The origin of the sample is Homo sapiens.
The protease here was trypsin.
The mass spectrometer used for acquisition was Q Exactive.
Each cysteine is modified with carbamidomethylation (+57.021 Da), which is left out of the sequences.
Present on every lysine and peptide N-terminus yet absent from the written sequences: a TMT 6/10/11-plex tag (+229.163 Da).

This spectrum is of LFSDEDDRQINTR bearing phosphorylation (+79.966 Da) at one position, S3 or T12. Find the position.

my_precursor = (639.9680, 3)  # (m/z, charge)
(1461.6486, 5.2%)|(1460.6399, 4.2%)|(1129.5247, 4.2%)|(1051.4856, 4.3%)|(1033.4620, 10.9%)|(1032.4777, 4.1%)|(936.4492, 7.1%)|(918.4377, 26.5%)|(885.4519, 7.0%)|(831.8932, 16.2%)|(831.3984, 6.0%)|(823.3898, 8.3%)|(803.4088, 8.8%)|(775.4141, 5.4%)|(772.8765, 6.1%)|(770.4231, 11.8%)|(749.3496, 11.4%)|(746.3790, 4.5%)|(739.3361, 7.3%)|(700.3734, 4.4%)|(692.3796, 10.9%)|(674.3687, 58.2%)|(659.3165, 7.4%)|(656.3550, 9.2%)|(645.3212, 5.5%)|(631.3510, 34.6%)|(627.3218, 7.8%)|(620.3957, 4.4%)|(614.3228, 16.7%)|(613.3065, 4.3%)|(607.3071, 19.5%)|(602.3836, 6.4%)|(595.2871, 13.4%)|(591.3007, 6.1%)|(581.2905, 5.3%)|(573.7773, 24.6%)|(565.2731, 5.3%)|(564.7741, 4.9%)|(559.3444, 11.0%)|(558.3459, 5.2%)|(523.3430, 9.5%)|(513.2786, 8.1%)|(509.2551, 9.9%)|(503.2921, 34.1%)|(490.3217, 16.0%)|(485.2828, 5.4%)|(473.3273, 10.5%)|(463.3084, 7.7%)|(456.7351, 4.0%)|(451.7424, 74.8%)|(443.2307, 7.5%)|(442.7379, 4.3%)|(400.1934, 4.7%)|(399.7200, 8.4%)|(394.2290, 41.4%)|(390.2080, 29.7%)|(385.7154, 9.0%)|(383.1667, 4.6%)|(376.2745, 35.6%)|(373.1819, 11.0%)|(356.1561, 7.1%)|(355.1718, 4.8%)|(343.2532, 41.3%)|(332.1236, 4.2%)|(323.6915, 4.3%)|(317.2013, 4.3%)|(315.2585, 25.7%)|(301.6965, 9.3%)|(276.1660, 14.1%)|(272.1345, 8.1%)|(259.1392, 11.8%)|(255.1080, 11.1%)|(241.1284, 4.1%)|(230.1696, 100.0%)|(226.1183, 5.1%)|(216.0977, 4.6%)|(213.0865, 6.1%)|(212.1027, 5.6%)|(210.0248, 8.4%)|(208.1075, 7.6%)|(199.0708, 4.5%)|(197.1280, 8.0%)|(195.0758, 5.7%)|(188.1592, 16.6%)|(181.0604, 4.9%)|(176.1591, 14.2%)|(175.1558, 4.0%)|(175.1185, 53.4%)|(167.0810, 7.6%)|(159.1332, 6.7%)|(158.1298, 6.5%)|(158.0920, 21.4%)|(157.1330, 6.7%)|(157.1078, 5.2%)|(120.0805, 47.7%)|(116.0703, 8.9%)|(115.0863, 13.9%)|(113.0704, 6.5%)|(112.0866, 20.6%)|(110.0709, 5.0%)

The modified site is S3, giving LFS[+79.9663]DEDDRQINTR. The fragment evidence, y6++ at 394.2290, y7++ at 451.7424 and y5+ at 631.3510, agrees with S3 but not with T12.

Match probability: 99%
Peak assignments:
112.0866 imm(R-NH3)
120.0805 imm(F)
157.1078 y1-H2O+
158.0920 y1-NH3+
175.1185 y1+
216.0977 int(NT)
230.1696 whole tag
259.1392 y2-NH3+
272.1345 int(DR)
276.1660 y2+
315.2585 a1+
343.2532 b1+
373.1819 y3-NH3+
385.7154 y6-NH3++
390.2080 y3+
394.2290 y6++
400.1934 int(DRQ)
442.7379 y7-H2O++
443.2307 y7-NH3++
451.7424 y7++
485.2828 y4-H2O+
490.3217 b2+
503.2921 y4+
509.2551 y8++
513.2786 int(DRQI)
559.3444 b3-H3PO4+
564.7741 y9-H2O++
565.2731 y9-H2O++ isotope
573.7773 y9++
595.2871 b8-H3PO4++
607.3071 p-H3PO4+++
614.3228 y5-NH3+
631.3510 y5+
659.3165 b9-H3PO4++
674.3687 b4-H3PO4+
739.3361 y12-H3PO4++
770.4231 y6-NH3+
772.8765 b11-H3PO4++
803.4088 b5-H3PO4+
885.4519 y7-NH3+
918.4377 b6-H3PO4+
1033.4620 b7-H3PO4+
1129.5247 y9-NH3+